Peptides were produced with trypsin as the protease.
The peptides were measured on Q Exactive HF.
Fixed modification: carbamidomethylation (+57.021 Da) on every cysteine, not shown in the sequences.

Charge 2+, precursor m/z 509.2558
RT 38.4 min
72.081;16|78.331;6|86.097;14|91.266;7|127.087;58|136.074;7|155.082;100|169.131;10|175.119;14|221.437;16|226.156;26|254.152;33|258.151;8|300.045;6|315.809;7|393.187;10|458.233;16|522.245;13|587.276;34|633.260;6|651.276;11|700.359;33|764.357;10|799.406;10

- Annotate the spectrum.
  72.081 -> imm. V, 86.097 -> imm. L/I, 127.087 -> a2, 155.082 -> b2, 175.119 -> y1, 226.156 -> a3, 254.152 -> b3, 393.187 -> y3, 458.233 -> y4-64, 587.276 -> y5-64, 633.260 -> y5-18, 651.276 -> y5, 700.359 -> y6-64, 764.357 -> y6

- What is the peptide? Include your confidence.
  GPVLEEAM(ox)R
Confidence: 99%

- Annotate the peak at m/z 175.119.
  Peak at m/z 175.119, assigned y1: the last residue (R), charge 1+.

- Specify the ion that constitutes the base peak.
  m/z 155.082 corresponds to b2, i.e. the first 2 residues (GP), charge 1+.

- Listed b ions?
  b2 and b3.

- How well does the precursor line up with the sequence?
  Theoretical m/z = 509.2553, thus error = +0.9 ppm.